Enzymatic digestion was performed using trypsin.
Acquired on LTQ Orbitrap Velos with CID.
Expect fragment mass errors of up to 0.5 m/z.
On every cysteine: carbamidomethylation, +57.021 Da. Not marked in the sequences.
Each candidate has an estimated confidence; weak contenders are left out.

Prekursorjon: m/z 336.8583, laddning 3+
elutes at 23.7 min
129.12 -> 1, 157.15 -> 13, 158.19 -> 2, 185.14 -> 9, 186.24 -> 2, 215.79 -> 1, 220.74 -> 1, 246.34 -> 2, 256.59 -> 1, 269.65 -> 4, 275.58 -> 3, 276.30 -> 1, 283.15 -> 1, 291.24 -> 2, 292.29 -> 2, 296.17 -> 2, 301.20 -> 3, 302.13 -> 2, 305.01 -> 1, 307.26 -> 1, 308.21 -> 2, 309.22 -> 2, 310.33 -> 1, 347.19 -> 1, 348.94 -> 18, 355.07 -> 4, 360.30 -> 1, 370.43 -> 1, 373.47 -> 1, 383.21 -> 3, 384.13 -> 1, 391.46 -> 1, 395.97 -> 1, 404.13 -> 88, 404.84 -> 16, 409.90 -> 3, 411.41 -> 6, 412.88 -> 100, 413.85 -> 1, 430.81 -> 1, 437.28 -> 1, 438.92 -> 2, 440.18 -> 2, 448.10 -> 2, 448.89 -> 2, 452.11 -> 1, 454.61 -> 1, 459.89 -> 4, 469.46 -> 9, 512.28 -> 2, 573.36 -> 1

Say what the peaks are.
y(3)	383.21
y(4)	512.28
y(6)++	348.94
y(7)++	412.88
y(7)+++	275.58
y(8)++	469.46
b(2)	185.14
a(2) or y(1)-H2O	157.15
y(7)-H2O++ or y(7)-NH3++	404.13
y(3) M+1	384.13

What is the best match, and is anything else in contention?
- ALQALEHAR [0.99]

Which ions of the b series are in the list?
b2.

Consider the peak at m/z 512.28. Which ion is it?
Ion: y(4). m/z: 512.28. Corresponds to the last 4 residues (EHAR), charge 1+.